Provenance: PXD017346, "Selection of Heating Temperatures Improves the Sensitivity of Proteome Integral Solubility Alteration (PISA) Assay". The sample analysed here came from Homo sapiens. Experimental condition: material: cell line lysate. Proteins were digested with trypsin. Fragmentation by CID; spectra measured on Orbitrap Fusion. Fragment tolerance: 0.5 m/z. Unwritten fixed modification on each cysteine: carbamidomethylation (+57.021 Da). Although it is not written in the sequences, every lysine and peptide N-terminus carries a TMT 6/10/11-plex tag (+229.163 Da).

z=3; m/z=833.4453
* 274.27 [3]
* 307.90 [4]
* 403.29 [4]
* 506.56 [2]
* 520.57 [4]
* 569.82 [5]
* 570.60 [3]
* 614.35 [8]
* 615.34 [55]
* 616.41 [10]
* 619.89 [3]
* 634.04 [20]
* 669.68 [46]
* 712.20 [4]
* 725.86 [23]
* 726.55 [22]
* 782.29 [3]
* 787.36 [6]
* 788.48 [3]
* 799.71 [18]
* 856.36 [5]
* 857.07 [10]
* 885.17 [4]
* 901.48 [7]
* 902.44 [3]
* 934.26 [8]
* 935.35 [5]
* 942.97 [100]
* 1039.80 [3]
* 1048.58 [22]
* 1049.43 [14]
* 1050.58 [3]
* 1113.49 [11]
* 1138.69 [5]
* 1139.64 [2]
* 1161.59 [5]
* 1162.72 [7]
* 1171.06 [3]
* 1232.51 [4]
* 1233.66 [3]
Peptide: LRDQPSLVQAIFNGDPDEVR
Confidence: high, 99%
Alternative assignments: none found
Mods: only the fixed ones; Chemical formula: C106[13C]4H177N30[15N]O35; Precursor error: +0.5 ppm; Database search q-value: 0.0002; Organism: Homo sapiens; Order not shown by the fragments: L1-D3, Q4-L7, P16-D17
Explained peaks:
* 274.27 [3] y2
* 307.90 [4] b3++
* 403.29 [4] y3
* 506.56 [2] none
* 520.57 [4] b7++
* 569.82 [5] b8++
* 570.60 [3] none
* 614.35 [8] b3
* 615.34 [55] y5
* 616.41 [10] y5 isotope
* 619.89 [3] none
* 634.04 [20] b9++
* 669.68 [46] b10++
* 712.20 [4] none
* 725.86 [23] b11++
* 726.55 [22] none
* 782.29 [3] none
* 787.36 [6] y7
* 788.48 [3] y7 isotope
* 799.71 [18] b12++
* 856.36 [5] none
* 857.07 [10] none
* 885.17 [4] b14++
* 901.48 [7] y8
* 902.44 [3] y8 isotope
* 934.26 [8] none
* 935.35 [5] none
* 942.97 [100] y17++
* 1039.80 [3] none
* 1048.58 [22] y9 or b17++
* 1049.43 [14] none
* 1050.58 [3] none
* 1113.49 [11] b18++
* 1138.69 [5] b8
* 1139.64 [2] b8 isotope
* 1161.59 [5] y10
* 1162.72 [7] b19++
* 1171.06 [3] none
* 1232.51 [4] y11
* 1233.66 [3] y11 isotope